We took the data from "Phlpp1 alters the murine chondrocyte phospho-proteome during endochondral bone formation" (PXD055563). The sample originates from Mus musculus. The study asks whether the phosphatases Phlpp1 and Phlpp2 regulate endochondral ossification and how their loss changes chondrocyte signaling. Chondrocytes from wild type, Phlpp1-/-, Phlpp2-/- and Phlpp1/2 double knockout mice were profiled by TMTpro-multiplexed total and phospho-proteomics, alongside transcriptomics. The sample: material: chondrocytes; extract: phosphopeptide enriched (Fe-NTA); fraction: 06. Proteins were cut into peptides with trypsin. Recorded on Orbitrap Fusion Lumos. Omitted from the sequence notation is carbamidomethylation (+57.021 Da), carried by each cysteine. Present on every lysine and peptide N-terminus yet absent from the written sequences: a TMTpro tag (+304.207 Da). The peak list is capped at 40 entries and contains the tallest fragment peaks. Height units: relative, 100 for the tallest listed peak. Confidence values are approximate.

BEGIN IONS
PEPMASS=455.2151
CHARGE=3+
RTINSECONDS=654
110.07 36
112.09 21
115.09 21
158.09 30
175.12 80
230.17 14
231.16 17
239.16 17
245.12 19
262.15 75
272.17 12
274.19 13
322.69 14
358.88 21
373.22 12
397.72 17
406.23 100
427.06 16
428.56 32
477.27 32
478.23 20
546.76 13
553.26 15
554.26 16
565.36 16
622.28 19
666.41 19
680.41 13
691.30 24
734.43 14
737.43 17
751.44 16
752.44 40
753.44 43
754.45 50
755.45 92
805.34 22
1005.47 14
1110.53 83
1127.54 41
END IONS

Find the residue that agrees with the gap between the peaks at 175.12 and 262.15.
Measured gap 87.03 versus residue mass 87.03: a match to serine (S).

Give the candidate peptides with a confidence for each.
RNS[+79.9663]GSSESR, 98%

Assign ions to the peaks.
Imm-R-17 (112.09), y1-17 (158.09), y1 (175.12), b1(2+) (231.16), y2-17 (245.12), y2 (262.15), b3-98(2+) (322.69), y4 (478.23), y6 (622.28), y7-98 (691.30), y8-98 (805.34)

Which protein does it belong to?
Retinoblastoma-like protein 2 (Rbl2, Q64700), residues 933 to 941.

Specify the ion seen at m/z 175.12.
The m/z 175.12 peak is y1, meaning the last residue (R), charge 1+.

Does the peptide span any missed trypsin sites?
1: after R1.

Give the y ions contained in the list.
y1, y2, y4 and y6.